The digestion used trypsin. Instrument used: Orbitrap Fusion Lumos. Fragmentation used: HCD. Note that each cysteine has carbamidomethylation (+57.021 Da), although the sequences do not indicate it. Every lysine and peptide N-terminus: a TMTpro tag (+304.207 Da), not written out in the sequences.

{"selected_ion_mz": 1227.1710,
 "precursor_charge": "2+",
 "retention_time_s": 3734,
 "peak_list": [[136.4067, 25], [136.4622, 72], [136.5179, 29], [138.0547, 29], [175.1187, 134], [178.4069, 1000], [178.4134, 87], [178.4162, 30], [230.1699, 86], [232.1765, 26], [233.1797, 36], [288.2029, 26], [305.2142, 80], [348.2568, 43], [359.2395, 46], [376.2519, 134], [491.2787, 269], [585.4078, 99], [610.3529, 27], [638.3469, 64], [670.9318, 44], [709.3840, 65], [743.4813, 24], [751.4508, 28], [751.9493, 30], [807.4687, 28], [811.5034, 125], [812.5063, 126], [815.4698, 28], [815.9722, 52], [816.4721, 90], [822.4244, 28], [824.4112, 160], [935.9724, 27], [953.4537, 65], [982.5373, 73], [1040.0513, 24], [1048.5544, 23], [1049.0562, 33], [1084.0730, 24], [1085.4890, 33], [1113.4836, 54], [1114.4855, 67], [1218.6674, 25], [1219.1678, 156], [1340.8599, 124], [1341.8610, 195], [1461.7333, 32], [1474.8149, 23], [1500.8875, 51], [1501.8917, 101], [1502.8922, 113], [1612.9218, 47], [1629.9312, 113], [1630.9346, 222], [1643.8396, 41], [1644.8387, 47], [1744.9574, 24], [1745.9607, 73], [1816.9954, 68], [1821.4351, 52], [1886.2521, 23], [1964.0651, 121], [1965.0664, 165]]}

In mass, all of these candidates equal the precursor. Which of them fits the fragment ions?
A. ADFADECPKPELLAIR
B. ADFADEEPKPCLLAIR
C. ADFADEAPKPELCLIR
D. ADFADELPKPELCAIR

A, namely ADFADECPKPELLAIR. Matches (b and y ions) = 18 for A, 14 for B, 12 for C and 13 for D.

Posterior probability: 99%
Labelled peaks: 175.1187 y1 | 288.2029 y2 | 305.2142 cleaved tag | 348.2568 a1 | 359.2395 y3 | 376.2519 b1 | 491.2787 b2 | 585.4078 y5 | 610.3529 a3 | 638.3469 b3 | 670.9318 y9²⁺ | 709.3840 b4 | 811.5034 y7 | 812.5063 y7 isotope | 815.4698 y11²⁺ | 815.9722 y11²⁺ isotope | 816.4721 y11²⁺ 2nd isotope | 824.4112 b5 | 953.4537 b6 | 1085.4890 a7 | 1113.4836 b7 | 1114.4855 b7 isotope | 1218.6674 precursor-NH3²⁺ | 1340.8599 y9 | 1341.8610 y9 isotope | 1500.8875 y10 | 1629.9312 y11 | 1630.9346 y11 isotope | 1744.9574 y12